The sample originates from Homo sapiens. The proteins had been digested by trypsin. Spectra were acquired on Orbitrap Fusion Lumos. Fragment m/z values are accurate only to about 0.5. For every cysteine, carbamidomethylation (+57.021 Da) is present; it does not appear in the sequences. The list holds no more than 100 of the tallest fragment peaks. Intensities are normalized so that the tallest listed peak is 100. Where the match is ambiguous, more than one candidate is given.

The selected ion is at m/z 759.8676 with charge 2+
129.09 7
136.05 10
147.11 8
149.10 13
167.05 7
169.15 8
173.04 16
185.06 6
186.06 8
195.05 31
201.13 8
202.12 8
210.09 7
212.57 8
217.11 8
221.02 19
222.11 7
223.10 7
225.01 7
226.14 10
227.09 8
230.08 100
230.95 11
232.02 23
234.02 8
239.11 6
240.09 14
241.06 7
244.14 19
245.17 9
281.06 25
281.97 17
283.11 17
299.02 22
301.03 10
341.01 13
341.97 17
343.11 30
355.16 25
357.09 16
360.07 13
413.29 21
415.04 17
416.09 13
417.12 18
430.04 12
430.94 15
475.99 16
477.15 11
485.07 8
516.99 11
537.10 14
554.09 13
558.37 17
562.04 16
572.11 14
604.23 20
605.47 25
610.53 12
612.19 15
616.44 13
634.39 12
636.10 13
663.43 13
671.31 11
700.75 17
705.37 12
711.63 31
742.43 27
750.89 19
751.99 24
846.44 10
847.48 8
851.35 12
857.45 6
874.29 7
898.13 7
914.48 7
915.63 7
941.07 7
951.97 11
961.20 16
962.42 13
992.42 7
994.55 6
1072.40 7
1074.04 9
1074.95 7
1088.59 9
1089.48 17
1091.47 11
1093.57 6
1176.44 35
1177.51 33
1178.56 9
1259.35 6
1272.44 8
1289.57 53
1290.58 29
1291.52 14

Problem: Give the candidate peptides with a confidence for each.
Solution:
1) TQLSQDQLEAEEK (prob. 99%)

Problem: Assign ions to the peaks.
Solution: b2 230.08; y11 1289.57; y10 1176.44; y10+i 1177.51; b3 343.11; y11+i 1290.58; y5 605.47; b4-NH3 413.29; parent-H2O^2 750.89; b5 558.37; y9 1089.48; b4 430.04; y7 846.44; y1 147.11; y1-H2O 129.09; b8 914.48; y9-NH3 1072.40

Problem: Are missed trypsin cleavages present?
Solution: No.